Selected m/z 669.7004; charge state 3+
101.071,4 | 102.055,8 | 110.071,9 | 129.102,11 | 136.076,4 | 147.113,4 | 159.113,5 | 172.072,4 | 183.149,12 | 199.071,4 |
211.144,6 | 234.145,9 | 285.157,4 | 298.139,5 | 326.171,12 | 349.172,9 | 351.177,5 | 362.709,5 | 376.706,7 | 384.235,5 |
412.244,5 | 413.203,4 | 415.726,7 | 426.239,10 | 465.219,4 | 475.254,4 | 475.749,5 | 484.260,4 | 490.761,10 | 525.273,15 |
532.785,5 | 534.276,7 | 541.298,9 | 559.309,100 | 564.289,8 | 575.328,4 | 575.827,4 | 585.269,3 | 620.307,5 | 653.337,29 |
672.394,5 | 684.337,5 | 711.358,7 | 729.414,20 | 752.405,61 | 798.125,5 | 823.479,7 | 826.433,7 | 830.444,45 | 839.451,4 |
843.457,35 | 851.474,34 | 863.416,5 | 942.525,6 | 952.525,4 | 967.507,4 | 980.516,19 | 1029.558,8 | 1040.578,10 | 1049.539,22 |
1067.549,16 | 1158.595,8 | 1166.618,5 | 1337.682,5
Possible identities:
  VNHNVFKQPIPLMENVK (near certain, 99%)
Modifications: none
Elemental formula: C91H147N25O24S
Mass error: +1.1 ppm
Explained intensity: 21%
Bonds covered: 10 of 16
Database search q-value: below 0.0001
Order not fixed by the main ion series: V1-H3, P11-L12, M13-V16
Fragment annotation: 830.444 is y7, 129.102 is y1-H2O, 1040.578 is y9, 110.071 is H immonium, 102.055 is E immonium, 564.289 is b5, 415.726 is y7²⁺, 711.358 is b6, 620.307 is y5, 532.785 is b9²⁺, 351.177 is b3, 475.749 is b8-NH3²⁺, 465.219 is b4, 101.071 is Q immonium, 839.451 is b7, 475.254 is b8-H2O²⁺, 967.507 is b8, 484.260 is b8²⁺, 147.113 is y1
Likely co-fragmented peptide: AGVRPGDVVESVNGIPLDSK (3+), giving 234.145 is y2, 349.172 is y3, 384.235 is b4, 559.309 is y5, 653.337 is b7, 672.394 is y6, 729.414 is y7, 752.405 is b8, 843.457 is y8, 851.474 is b9, 942.525 is y9, 980.516 is b10, 1029.558 is y10, 1067.549 is b11, 1158.595 is y11, 1166.618 is b12, 1337.682 is b14

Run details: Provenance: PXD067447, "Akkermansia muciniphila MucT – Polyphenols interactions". Sample: Akkermansia muciniphila ATCC BAA-835. Proteolytic enzyme: trypsin. Acquired on Orbitrap Exploris 480 with HCD.